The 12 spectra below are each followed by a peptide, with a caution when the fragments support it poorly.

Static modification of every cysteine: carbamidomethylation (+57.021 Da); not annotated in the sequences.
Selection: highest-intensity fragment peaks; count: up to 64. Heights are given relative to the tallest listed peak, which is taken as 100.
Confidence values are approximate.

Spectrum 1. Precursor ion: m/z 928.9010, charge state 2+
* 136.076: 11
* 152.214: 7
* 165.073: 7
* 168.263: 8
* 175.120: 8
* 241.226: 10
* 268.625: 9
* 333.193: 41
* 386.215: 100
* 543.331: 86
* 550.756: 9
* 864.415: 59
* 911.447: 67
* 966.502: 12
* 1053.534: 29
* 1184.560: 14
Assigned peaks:
- immonium Y, 136.076
- y(1), 175.120
- y(9), 966.502
- y(10), 1053.534
- y(11), 1184.560
ID: YSGDYSMSSSTTSISQR (prob. 0.90)
Precursor error: -1.1 ppm; Measured neutral mass: 1855.787 Da

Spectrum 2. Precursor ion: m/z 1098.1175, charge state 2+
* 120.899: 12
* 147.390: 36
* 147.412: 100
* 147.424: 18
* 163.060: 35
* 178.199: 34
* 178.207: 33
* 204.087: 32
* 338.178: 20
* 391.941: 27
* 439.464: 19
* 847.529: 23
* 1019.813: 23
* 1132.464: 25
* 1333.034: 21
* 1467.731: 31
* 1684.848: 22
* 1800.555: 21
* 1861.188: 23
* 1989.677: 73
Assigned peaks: no ion series assigned
ID: no reliable match
Measured neutral mass: 2194.220 Da

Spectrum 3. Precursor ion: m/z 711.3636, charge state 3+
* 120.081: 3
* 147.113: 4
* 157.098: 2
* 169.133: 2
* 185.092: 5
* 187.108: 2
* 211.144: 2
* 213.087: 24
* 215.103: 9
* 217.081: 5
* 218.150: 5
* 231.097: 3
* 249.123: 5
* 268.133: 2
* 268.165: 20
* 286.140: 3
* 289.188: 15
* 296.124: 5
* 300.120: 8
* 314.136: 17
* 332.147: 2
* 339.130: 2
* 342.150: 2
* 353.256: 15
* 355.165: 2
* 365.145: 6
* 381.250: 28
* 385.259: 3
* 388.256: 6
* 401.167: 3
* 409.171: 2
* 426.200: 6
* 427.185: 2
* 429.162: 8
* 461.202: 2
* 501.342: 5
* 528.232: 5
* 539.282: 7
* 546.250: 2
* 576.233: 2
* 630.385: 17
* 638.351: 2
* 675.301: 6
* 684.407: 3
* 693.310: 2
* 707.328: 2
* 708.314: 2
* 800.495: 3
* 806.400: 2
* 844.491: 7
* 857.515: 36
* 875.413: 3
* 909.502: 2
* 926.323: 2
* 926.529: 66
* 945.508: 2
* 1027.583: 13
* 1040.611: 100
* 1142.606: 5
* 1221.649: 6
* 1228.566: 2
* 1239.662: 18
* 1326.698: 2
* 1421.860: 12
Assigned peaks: no ion series assigned
ID: not identified
Measured neutral mass: 2131.069 Da

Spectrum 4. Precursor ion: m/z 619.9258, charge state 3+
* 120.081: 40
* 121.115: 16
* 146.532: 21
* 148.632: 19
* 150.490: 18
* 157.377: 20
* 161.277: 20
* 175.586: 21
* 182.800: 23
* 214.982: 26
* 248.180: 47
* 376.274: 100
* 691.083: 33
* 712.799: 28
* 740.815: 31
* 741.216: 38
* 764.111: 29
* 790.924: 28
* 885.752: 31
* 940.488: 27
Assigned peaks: no ion series assigned
ID: none found
Measured neutral mass: 1856.756 Da

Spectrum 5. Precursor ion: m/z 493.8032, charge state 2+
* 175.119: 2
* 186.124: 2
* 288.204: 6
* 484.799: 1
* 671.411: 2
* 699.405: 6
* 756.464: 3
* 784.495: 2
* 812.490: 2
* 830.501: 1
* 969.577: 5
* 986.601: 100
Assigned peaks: no ion series assigned
ID: none found
Measured neutral mass: 985.592 Da

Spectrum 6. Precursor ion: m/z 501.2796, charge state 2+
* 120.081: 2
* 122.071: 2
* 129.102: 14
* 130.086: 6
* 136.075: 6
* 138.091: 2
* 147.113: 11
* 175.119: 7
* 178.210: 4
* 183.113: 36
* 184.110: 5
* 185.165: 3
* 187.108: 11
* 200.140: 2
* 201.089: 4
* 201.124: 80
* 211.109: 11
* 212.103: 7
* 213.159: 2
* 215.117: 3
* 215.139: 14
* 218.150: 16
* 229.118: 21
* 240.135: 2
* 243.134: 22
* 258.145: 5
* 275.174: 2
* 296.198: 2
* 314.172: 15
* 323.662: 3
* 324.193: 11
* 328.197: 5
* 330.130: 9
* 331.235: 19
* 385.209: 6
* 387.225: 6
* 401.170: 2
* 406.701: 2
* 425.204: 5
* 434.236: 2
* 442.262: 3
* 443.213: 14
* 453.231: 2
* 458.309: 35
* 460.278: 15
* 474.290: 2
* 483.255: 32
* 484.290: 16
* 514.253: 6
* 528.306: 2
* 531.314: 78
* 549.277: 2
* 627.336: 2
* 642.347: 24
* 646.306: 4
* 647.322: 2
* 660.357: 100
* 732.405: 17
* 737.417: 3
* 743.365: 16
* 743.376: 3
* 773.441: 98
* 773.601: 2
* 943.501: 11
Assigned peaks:
- y(1)-H2O, 129.102
- y(1)-NH3, 130.086
- y(1), 147.113
- int. VL-CO, 185.165
- y(2)-H2O, 200.140
- int. EA, 201.089
- a(2), 201.124
- b(2)-H2O, 211.109
- int. VL, 213.159
- int. LE-CO, 215.139
- y(2), 218.150
- b(2), 229.118
- int. LE, 243.134
- int. LEA, 314.172
- b(3)-H2O, 324.193
- int. EAE, 330.130
- y(3), 331.235
- int. AELA, 385.209
- y(7)^2, 387.225
- y(4)-H2O, 442.262
- int. LEAE, 443.213
- b(4)-H2O, 453.231
- y(4), 460.278
- y(5), 531.314
- y(6)-H2O, 642.347
- y(6), 660.357
- y(7), 773.441
ID: EVLEAELAK (prob. 0.99)
Precursor error: +0.6 ppm; Protein match: Centromere-associated protein E-like isoform X1 (LOC113505257, A0A7E5WSC0); Measured neutral mass: 1000.545 Da

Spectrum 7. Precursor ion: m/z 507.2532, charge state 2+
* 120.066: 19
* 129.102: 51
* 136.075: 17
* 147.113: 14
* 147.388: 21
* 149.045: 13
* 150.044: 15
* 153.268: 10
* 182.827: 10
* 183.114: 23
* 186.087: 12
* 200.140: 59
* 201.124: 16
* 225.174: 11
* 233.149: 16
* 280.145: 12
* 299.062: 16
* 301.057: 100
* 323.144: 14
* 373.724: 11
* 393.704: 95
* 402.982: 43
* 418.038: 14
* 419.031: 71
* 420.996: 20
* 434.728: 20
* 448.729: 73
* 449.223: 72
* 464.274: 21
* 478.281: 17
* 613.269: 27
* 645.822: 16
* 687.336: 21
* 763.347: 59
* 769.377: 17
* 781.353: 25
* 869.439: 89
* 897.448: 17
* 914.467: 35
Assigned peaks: no ion series assigned
ID: not identified
Measured neutral mass: 1012.492 Da

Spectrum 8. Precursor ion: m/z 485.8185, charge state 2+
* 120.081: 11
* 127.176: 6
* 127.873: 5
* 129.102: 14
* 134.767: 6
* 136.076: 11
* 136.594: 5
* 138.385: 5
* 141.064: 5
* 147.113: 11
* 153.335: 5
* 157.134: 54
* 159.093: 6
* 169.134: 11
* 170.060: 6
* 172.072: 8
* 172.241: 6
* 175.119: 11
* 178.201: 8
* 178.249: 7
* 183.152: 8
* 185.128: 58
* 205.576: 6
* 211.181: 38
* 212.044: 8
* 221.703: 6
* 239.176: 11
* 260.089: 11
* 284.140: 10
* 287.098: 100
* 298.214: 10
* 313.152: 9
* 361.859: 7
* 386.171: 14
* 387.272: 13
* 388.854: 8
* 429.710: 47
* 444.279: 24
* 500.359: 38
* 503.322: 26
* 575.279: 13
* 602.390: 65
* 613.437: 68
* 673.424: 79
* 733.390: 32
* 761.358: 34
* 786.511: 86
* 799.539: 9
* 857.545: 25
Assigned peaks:
- y(1)-H2O, 129.102
- y(1), 147.113
- a(2), 157.134
- b(2), 185.128
- b(3), 298.214
- y(5), 503.322
- y(6), 602.390
- y(7), 673.424
- y(8), 786.511
- y(9), 857.545
ID: LALAVGSVIK (prob. 0.95)
Precursor error: +0.2 ppm; Protein match: Nuclear pore membrane glycoprotein 210 (LOC113491631, A0A7E5V897); Measured neutral mass: 969.622 Da

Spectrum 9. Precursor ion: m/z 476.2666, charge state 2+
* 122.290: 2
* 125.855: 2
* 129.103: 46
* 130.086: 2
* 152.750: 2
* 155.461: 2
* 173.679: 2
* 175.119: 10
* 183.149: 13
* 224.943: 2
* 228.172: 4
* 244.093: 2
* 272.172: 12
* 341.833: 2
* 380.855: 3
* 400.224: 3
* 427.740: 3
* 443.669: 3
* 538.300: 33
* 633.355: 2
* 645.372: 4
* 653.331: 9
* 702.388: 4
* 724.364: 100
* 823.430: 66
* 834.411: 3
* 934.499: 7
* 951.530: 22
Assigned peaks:
- y(1), 175.119
- b(2), 228.172
- y(4), 538.300
- y(5), 653.331
- y(6), 724.364
- y(7), 823.430
- precursor, 951.530
ID: KVADYTVR (prob. 0.95)
Precursor error: +0.1 ppm; Protein match: X-ray repair cross-complementing protein 6-like (LOC113494785, A0A7E5VL89); Measured neutral mass: 950.519 Da

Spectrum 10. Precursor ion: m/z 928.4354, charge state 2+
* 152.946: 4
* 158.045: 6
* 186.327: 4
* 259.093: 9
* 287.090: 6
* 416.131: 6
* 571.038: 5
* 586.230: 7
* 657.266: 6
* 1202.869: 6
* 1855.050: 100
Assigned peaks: no ion series assigned
ID: no reliable match
Measured neutral mass: 1854.856 Da

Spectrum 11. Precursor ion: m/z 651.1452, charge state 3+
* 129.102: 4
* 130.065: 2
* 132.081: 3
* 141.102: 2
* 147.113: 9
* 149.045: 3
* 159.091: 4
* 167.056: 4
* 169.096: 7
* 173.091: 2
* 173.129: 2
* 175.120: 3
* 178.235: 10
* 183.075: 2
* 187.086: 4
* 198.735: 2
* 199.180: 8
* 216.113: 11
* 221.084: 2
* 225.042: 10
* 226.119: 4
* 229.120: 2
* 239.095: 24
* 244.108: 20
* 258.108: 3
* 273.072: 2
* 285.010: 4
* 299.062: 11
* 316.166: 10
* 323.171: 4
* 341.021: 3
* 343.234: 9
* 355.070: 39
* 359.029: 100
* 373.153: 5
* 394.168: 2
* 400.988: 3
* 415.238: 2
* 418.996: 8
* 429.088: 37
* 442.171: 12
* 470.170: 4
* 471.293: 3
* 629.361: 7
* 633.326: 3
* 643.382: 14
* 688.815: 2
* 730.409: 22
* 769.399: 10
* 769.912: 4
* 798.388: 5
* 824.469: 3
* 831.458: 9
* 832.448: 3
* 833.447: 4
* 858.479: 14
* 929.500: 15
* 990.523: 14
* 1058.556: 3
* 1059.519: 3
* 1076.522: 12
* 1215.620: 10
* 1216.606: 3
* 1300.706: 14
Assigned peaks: no ion series assigned
ID: no reliable match
Measured neutral mass: 1950.414 Da

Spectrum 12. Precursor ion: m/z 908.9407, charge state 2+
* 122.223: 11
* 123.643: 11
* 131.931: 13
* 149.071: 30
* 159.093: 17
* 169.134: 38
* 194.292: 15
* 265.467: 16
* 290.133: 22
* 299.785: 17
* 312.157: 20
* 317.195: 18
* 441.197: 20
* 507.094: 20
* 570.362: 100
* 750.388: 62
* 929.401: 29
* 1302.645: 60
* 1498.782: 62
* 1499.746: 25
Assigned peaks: no ion series assigned
ID: no peptide assigned
Measured neutral mass: 1815.867 Da

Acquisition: The study's record names Spodoptera frugiperda and Trichoplusia ni. Digestion: trypsin. Multiply charged fragments may be listed at their singly charged m/z, since the data were charge-deconvoluted.